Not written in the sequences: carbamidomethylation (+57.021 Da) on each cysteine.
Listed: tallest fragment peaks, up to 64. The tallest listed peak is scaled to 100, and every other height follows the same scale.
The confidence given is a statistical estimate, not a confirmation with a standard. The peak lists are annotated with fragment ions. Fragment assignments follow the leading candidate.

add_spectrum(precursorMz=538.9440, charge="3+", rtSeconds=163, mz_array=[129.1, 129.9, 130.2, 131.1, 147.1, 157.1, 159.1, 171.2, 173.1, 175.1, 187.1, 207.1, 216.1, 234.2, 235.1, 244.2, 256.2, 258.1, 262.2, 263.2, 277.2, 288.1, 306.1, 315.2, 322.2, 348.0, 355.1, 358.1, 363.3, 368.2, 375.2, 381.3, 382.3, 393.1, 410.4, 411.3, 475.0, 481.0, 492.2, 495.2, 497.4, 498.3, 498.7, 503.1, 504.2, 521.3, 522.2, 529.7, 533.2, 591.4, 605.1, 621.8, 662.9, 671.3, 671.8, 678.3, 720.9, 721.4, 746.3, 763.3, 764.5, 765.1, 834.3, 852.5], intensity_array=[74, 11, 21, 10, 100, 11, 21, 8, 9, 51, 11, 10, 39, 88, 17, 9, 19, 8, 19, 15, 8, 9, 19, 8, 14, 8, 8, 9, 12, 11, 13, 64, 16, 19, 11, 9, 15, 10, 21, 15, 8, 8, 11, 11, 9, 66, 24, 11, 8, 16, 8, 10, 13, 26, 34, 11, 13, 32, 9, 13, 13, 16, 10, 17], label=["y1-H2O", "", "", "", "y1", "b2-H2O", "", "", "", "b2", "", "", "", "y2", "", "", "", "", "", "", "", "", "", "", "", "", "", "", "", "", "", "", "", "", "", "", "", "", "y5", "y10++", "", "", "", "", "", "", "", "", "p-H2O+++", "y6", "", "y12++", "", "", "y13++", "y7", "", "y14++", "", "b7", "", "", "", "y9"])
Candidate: SSVVRPHSSSVGNSSK, confident, 99%
Elemental formula: C65H111N23O25
Error: -1.2 ppm
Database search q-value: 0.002
Source protein: Formin-like protein (AB1Y20_001360, A0AB34KBH9)
Order not fixed by the main ion series: R5-P6, G12-S14

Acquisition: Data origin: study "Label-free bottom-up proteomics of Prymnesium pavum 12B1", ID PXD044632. The sample comes from Prymnesium parvum. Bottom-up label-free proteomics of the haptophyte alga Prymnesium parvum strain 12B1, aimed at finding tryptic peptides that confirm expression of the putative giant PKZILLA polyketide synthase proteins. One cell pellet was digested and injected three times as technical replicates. Conditions of this sample: strain: 12B1; material: lyophilized cell pellet; extract: tryptic peptides (urea/SDS lysate). Protease: trypsin. For these measurements the instrument was Orbitrap Fusion and fragmentation was done by HCD. Fragment masses are of low resolution, good to about 0.5 m/z.